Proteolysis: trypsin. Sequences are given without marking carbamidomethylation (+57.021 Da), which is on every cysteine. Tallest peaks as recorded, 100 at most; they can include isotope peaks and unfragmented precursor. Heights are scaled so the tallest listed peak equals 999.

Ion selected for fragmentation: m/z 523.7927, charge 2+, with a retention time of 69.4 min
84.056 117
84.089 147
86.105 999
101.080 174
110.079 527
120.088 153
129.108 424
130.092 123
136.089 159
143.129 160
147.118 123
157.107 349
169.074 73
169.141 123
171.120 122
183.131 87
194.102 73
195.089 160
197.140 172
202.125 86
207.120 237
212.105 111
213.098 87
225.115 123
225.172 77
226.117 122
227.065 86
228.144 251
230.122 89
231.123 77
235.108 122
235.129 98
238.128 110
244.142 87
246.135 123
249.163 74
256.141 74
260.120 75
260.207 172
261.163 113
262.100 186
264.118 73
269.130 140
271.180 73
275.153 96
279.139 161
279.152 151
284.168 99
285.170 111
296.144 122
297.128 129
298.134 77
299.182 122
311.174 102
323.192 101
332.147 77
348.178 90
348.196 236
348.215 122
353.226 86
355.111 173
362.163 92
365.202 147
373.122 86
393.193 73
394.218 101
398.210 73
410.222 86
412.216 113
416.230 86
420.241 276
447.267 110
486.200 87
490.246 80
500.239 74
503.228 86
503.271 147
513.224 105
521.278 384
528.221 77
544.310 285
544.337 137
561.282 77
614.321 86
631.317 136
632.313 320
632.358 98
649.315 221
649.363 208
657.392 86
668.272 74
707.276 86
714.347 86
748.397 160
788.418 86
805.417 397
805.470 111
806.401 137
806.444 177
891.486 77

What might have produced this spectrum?
AGLGVQTCLK [0.99]

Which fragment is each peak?
y_1 at 147.118, y_2 at 260.207, y_3 at 420.241, y_4 at 521.278, y_5 at 649.315, y_6 at 748.397, y_7 at 805.417, b_4 at 299.182, y_1-H2O at 129.108, y_1-NH3 at 130.092, y_4-H2O at 503.271, y_5-H2O at 631.317, y_5-NH3 at 632.313, y_7-NH3 at 788.418, y_7-H2O^2 at 394.218, a_4 at 271.180

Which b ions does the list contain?
b4.

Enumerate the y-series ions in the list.
y1, y2, y3, y4, y5, y6 and y7.

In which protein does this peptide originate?
Phosphoribosyltransferase (B0X56_04280, A0A2T6SR47, Helicobacter pylori), residues 160 to 169 (not unique: other genes encoding it, 32).